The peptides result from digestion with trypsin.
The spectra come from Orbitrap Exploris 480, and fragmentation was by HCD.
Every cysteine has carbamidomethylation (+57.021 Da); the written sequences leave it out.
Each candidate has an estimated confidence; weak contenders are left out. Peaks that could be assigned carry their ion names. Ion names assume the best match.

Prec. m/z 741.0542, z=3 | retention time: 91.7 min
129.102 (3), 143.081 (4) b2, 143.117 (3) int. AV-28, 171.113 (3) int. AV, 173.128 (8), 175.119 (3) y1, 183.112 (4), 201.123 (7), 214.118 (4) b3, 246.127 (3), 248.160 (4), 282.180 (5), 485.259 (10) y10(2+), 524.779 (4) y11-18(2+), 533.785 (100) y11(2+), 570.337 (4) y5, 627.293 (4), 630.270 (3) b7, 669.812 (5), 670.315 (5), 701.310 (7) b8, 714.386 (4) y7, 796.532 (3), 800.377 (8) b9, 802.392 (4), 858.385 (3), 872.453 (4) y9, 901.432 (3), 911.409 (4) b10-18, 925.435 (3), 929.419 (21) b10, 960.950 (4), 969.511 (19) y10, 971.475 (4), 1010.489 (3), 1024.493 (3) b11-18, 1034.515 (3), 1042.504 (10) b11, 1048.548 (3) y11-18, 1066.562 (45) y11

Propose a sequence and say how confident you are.
AAAATDEAVEIIPPGTGSPAQVR, probability 99%

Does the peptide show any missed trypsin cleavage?
No, none.

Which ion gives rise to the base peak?
The peak at m/z 533.785 belongs to y11(2+), i.e. the last 11 residues (PPGTGSPAQVR), charge 2+.

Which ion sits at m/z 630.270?
m/z 630.270 is labelled b7, which refers to the first 7 residues (AAAATDE), charge 1+.